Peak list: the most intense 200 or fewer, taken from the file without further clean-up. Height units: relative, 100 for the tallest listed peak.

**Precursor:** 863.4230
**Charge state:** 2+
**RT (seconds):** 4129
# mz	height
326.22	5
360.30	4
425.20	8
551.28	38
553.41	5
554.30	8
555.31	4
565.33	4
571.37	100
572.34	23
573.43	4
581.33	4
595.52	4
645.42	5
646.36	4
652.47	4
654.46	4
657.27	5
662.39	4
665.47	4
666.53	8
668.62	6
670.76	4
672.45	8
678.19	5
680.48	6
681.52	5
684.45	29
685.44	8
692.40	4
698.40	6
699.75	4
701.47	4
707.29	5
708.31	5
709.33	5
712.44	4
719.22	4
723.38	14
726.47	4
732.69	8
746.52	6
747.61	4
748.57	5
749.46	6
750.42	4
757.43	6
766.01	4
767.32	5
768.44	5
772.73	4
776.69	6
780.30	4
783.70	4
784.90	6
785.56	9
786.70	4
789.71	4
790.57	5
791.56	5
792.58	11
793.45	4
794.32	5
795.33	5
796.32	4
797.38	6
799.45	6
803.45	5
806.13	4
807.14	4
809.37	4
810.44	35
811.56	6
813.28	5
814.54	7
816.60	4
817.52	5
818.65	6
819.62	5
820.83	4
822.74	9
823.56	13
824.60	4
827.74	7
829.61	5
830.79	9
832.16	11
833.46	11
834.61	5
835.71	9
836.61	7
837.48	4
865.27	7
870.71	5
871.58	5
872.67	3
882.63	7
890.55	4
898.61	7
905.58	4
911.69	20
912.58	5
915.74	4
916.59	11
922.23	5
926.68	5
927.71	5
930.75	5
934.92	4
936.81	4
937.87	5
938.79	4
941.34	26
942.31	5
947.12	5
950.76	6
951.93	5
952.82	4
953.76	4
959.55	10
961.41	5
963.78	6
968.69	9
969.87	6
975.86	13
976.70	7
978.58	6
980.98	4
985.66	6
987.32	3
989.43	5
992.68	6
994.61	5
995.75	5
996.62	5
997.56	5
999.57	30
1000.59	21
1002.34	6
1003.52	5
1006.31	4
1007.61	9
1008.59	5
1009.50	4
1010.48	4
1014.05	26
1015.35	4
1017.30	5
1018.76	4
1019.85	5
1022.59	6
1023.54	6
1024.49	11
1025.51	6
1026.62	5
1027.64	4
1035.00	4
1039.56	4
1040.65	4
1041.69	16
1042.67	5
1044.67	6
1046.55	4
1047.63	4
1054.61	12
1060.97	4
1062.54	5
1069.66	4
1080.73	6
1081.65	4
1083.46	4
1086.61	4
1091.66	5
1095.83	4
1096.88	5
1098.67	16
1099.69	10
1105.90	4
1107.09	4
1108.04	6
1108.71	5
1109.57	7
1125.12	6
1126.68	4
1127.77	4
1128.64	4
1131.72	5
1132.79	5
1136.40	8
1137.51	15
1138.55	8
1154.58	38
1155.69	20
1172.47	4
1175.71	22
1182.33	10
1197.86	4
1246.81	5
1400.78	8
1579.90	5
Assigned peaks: 551.28 (y4); 723.38 (y6); 810.44 (y7); 941.34 (y8); 1054.61 (y9); 1400.78 (y12); 326.22 (b3); 672.45 (b6); 785.56 (b7); 916.59 (b8); 1175.71 (b11); 1579.90 (b14); 654.46 (b6-H2O); 898.61 (b8-H2O); 786.70 (b7 M+1); 811.56 (y7 M+1); 942.31 (y8 M+1)
Top candidate: VLISMQLMSGDPC[Carbamidomethyl]FK, probability 99%
Molecular formula: C75H124N18O22S3 | Calculated mass: 1724.8300 Da | Error: +0.9 ppm | Bonds covered: 7 of 14 | Observed mass: 1724.831 Da | Residues whose order the peaks leave open: V1-I3, S4-Q6, G10-D11, P12-F14

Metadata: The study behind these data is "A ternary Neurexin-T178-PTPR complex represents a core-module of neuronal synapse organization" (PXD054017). The study's record names Mus musculus and Rattus norvegicus. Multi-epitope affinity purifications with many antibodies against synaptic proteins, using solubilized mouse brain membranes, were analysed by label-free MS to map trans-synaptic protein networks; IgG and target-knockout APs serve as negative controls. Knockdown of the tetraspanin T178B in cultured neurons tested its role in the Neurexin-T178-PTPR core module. Proteins were digested with trypsin. Fragmentation was done with CID. MS2 resolution: low (0.5 m/z tolerance).